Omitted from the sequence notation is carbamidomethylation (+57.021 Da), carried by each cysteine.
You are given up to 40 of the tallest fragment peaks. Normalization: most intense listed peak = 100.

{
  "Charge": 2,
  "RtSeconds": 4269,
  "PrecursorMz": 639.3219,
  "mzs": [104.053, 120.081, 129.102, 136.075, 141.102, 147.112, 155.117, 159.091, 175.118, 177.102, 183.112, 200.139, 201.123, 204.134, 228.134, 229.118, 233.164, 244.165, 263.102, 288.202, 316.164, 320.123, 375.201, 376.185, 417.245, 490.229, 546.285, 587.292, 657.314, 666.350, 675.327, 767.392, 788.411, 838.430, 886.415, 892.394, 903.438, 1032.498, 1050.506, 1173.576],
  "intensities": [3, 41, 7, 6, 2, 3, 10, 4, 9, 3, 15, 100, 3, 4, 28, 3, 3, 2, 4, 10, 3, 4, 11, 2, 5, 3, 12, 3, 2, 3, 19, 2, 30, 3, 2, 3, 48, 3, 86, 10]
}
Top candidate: NLFDLEEELR - 99%
Mods: none
Precursor error: -0.5 ppm
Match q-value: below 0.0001
Source protein: Myosin-9-like (LOC116295300, A0A6P8I228)
Protein positions: 64-73
Stretches of unproven order: N1-L2
Fragment assignments:
120.08  immonium F
175.12  y1
200.14  a2
201.12  internal-DL-28
228.13  b2
229.12  internal-DL
263.10  internal-FD
288.20  y2
375.20  b3
376.19  internal-LFD
417.25  y3
490.23  b4
546.29  y4
657.31  y5-18
675.33  y5
788.41  y6
886.42  y7-17
903.44  y7
1032.50  y8-18
1050.51  y8

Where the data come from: The sample analysed here came from Actinia fragacea. The sample: material: nematocysts; extract: SDT buffer protein extract, trypsin digest. The proteins underwent trypsin digestion. Recorded on Q Exactive HF.